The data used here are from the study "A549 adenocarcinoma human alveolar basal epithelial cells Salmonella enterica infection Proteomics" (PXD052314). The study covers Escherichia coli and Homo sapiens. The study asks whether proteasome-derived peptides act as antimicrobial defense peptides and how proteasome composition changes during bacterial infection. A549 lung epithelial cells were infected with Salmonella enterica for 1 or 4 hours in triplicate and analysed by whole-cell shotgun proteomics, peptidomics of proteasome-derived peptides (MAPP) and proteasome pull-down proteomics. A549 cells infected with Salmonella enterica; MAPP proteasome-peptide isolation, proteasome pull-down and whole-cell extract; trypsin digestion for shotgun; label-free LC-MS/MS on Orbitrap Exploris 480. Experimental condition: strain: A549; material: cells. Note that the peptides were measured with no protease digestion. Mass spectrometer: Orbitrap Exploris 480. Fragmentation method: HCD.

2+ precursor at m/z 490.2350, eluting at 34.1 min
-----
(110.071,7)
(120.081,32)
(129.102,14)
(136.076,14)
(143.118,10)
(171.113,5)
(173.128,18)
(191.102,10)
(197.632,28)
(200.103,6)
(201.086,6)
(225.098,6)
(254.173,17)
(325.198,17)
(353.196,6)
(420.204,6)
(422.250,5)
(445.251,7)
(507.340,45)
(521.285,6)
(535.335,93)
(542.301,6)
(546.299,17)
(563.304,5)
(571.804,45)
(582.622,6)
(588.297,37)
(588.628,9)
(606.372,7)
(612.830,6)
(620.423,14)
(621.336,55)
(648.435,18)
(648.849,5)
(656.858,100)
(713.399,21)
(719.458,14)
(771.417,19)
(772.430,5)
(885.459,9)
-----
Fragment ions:
120.08 imm F
200.10 y2-H2O
201.09 y2-NH3
Ranked matches:
1. FGNEWKQA	tentative
Precursor neutral mass: 978.455 Da
Looks chimeric with: PRAPIIAVTRNPQTARQA/4 at m/z 490.79, with b3 325.20, b4 422.25, y4 445.25, b5 535.34, y5 546.30, b7 719.46, y8 885.46